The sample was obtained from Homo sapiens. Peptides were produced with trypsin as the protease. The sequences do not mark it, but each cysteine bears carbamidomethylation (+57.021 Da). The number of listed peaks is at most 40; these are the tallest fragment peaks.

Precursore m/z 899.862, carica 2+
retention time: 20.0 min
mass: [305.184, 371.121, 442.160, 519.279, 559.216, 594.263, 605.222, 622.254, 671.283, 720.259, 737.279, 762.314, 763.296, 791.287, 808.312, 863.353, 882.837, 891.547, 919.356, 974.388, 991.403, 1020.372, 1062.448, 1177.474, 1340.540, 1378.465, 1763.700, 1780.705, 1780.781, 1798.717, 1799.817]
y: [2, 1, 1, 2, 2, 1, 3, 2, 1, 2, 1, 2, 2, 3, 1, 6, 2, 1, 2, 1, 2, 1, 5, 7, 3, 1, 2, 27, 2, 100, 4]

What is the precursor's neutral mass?
Subtract 1.00728 from the m/z and multiply the result by 2: 1797.709 Da.

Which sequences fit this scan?
1) QGSDAYDAQTY(ph)DVASK, 99%

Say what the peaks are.
1798.717 is parent; 1177.474 is y10; 863.353 is y7; 1062.448 is y9; 1340.540 is y11; 605.222 is b6-NH3; 791.287 is b8-NH3; 519.279 is y5; 991.403 is y8; 720.259 is b7-NH3; 622.254 is b6; 919.356 is b9-NH3; 305.184 is y3; 762.314 is y6; 974.388 is y8-NH3; 371.121 is b4-NH3; 1378.465 is b12-NH3; 442.160 is b5-NH3; 808.312 is b8; 1020.372 is b10-NH3; 737.279 is b7

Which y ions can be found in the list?
y3, y5, y6, y7, y8, y9, y10 and y11.

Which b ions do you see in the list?
b6, b7 and b8.

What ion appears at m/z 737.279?
Ion: b7. m/z: 737.279. Corresponds to the first 7 residues (QGSDAYD), charge 1+.